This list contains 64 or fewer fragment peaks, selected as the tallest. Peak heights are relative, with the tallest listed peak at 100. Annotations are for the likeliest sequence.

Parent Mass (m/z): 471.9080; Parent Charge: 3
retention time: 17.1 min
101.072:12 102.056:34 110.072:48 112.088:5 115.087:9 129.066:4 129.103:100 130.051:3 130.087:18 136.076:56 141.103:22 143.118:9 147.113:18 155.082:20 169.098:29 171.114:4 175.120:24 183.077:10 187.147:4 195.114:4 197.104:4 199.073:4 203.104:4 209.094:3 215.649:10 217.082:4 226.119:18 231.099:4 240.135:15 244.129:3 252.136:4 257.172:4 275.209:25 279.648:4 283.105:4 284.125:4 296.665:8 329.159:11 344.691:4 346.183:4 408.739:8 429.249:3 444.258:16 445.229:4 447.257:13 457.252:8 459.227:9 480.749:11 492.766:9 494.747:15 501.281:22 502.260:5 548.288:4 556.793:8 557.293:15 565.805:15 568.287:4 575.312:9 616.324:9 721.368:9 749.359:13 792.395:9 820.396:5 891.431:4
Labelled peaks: 175.120: y1 +R, 215.649: y3++ +VR, 344.691: y5++ +EE, 408.739: y6++ +K, 444.258: y7++ +A, 501.281: y8++ +N, 565.805: y9++ +E, 616.324: y10++ +T, 183.077: b2 +[-17.0265]-QA, 284.125: b3 +T, 492.766: y8-NH3++, 556.793: y9-H2O++, 557.293: y9-NH3++, 155.082: a2, 101.072: imm. Q, 102.056: imm. E, 112.088: imm. R-NH3
Match: [-17.0265]-QATENAKEEVRR, high, 99%
PTMs: cyclisation to pyroglutamate on the N-terminus; Elemental formula: C57H96N20O22; Calculated monoisotopic mass: 1412.7008 Da; Explained intensity: 28%; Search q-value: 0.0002; From protein: Elongation factor 1-gamma (EEF1G, P26641); Precursor neutral mass: 1412.702 Da; Order taken from the database: Q1-A2, V10-R11

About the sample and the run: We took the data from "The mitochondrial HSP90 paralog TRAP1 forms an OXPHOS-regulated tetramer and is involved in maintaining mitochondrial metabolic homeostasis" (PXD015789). Source species: Homo sapiens. Experimental condition: strain: HEK293T; material: mitochondrial lysate pull-down; treatment: bait: TRAP1 wild type. The peptides come from proteins digested with trypsin. Instrument and fragmentation method: Q Exactive, HCD.